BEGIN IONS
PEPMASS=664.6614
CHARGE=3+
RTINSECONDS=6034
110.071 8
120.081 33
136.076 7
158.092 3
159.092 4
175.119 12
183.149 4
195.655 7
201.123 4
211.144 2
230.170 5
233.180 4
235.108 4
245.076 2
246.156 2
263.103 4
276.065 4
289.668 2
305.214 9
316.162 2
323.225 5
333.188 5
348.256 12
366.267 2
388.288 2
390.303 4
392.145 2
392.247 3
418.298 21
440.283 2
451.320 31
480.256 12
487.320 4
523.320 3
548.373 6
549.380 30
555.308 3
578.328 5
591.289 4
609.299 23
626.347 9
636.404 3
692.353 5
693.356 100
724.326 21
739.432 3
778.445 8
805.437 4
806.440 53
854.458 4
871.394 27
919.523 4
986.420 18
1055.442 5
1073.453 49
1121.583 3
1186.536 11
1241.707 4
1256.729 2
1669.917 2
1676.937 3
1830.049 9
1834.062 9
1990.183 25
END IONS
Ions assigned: y1 at 175.12 | y2 at 246.16 | y3 at 333.19 | y4 at 480.26 | y5 at 609.30 | y6 at 724.33 | y7 at 871.39 | y8 at 986.42 | y9 at 1073.45 | y10 at 1186.54 | b1 at 418.30 | b2 at 578.33 | b3 at 693.36 | b4 at 806.44 | b5 at 919.52 | b7 at 1121.58 | y1-17 at 158.09 | y3-17 at 316.16 | y5-18 at 591.29 | y9-18 at 1055.44 | a1 at 390.30 | a4 at 778.45 | int LS at 201.12 | int FS at 235.11 | int DE at 245.08 | int DF at 263.10 | int C[Carbamidomethyl]D at 276.07 | int FDE at 392.15 | F immonium at 120.08 | cleaved tag at 305.21
Peptide call: [TMTpro]-IC[Carbamidomethyl]DLLSDFDEFSAR
Conf.: 99%
Mass error: -0.4 ppm
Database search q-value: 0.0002
Source protein: Adenylosuccinate synthetase (Adss1, A0A8I6G9X7)
Protein's organism: Rattus norvegicus
Measured neutral mass: 1990.962 Da

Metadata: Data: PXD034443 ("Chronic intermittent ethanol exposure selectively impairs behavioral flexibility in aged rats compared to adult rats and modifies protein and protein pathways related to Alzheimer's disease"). The sample was taken from Rattus norvegicus. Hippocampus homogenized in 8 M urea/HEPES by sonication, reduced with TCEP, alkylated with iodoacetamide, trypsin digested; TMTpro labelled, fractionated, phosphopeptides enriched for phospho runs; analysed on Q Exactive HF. Sample details: material: hippocampus; time: aged (70 weeks old at start); tmt mix: ethanol gavage and water gavage rats; fraction: 24. Enzyme used for proteolysis: trypsin. The instrument used was Q Exactive HF.